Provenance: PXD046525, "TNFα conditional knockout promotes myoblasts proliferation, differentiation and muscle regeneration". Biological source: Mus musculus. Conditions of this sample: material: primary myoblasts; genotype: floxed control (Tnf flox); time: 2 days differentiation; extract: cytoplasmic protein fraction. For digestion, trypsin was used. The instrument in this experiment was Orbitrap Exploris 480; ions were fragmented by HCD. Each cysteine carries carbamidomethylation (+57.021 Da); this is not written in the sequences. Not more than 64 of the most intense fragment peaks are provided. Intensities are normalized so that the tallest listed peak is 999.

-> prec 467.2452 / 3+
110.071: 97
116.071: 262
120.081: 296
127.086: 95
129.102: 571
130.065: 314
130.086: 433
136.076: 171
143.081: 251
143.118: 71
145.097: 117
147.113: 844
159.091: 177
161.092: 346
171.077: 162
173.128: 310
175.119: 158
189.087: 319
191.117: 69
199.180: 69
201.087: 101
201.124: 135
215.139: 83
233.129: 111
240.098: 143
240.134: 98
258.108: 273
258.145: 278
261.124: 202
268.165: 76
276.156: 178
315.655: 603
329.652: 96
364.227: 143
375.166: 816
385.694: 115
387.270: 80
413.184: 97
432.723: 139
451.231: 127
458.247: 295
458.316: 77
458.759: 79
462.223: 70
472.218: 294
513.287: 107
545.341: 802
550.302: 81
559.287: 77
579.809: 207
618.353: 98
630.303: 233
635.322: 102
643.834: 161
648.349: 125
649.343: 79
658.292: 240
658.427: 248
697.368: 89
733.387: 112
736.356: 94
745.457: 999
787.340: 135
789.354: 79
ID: ITCHSALLDLEK
How sure: highly likely, 90%
Not ruled out: none
Calculated mass: 1398.7177 Da; Bonds covered: 5 of 11; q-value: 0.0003; Species: Mus musculus; Measured neutral mass: 1398.714 Da
Annotation:
mz,ion
147.113,y1
276.156,y2
513.287,y9++
643.834,y11++
215.139,b2
375.166,b3
129.102,y1-H2O
130.086,y1-NH3
258.145,y2-H2O
635.322,y11-NH3++
110.071,Imm-H